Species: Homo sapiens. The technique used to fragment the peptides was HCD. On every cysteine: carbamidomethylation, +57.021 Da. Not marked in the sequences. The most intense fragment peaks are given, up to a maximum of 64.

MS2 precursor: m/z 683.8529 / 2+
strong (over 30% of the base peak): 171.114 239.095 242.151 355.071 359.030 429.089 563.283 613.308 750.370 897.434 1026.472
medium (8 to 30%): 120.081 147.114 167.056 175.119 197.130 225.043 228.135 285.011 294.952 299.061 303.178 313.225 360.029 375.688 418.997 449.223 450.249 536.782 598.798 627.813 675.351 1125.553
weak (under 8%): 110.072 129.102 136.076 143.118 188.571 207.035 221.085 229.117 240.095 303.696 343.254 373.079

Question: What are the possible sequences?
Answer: LGAVEFHYFQR
Conf.: 99%

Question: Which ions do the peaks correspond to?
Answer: 175.119 is y(1) | 303.178 is y(2) | 450.249 is y(3) | 613.308 is y(4) | 750.370 is y(5) | 375.688 is y(5)++ | 897.434 is y(6) | 449.223 is y(6)++ | 1026.472 is y(7) | 1125.553 is y(8) | 563.283 is y(8)++ | 598.798 is y(9)++ | 171.114 is b(2) | 242.151 is b(3) | 143.118 is a(2) | 228.135 is internal-GAV | 229.117 is internal-VE | 110.072 is H immonium | 120.081 is F immonium | 136.076 is Y immonium

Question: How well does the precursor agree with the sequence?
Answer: Since the calculated m/z is 683.8488, the error works out to +6.1 ppm.

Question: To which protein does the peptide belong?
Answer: tRNA:m(4)X modification enzyme TRM13 homolog (TRMT13, Q9NUP7), residues 356 to 366.